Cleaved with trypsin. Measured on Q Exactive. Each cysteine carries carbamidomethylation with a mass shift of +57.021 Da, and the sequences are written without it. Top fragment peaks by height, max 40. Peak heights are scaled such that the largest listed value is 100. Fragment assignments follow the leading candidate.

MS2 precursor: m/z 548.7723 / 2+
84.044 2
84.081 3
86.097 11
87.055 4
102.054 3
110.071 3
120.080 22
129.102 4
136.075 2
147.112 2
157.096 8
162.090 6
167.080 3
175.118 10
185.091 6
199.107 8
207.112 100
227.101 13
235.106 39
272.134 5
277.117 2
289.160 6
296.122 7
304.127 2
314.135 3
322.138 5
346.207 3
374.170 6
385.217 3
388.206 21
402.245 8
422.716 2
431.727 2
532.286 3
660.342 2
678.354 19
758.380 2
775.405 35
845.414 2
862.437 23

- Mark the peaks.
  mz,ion
207.112,a2
235.106,b2
775.405,y6
862.437,y7
120.080,F immonium
388.206,y6^2+
678.354,y5
227.101,PE internal
86.097,L/I immonium
175.118,y1
157.096,SP-28 internal
402.245,y3
199.107,PE-28 internal
296.122,SPE-18 internal
185.091,SP internal
289.160,y2
374.170,PEF internal
322.138,b3
272.134,y2-17
87.055,N immonium
314.135,SPE internal
102.054,E immonium
532.286,y4-17
167.080,SP-18 internal
385.217,y3-17
758.380,y6-17
422.716,y7-18^2+
84.044,E-18 immonium
660.342,y5-18
431.727,y7^2+
304.127,b3-18
277.117,EF internal
845.414,y7-17

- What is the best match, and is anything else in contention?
  * SFSPEFLNR: very high